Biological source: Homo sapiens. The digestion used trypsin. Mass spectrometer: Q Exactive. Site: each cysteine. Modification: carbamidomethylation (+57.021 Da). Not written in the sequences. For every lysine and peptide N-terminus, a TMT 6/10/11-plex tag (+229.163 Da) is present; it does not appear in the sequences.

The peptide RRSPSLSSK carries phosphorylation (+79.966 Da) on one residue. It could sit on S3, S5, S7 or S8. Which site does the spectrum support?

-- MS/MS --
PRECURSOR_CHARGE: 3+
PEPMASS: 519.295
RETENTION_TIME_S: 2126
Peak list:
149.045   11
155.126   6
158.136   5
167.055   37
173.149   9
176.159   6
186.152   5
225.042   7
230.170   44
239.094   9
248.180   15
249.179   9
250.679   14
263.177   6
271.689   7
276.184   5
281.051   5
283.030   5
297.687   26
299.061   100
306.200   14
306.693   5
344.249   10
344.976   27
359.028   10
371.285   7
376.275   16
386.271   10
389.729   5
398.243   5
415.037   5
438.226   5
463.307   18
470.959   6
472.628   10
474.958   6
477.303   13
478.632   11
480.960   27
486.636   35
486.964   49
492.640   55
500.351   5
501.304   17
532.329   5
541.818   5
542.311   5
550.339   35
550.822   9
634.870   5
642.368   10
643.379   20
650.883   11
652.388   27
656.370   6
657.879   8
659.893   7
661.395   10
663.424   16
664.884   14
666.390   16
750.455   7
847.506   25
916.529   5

The site is S3, that is, RRS(+79.97)PSLSSK. Take y5 at 750.455 and y6 at 847.506: this evidence fits S3 and not S5. On the basis of y3 at 550.339, y4 at 663.424 and y6 at 847.506, the site that fits is S3, not S7. Putting the modification on S3 matches y2 at 463.307, y3 at 550.339 and y6 at 847.506; putting it on S8 does not.

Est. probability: 0.99
Peak identities:
  376.275 y1 +K
  463.307 y2 +S
  550.339 y3 +S
  663.424 y4 +L
  750.455 y5 +S
  847.506 y6 +P
  386.271 b1 +R
  271.689 b2++ +R
  532.329 y3-H2O
  916.529 y7-H3PO4
  263.177 b2-NH3++
  306.200 b3-H3PO4++
  398.243 b5-H3PO4++
  438.226 b5-H2O++
  541.818 b8-H3PO4++
  486.636 precursor-H3PO4+++
  230.170 whole tag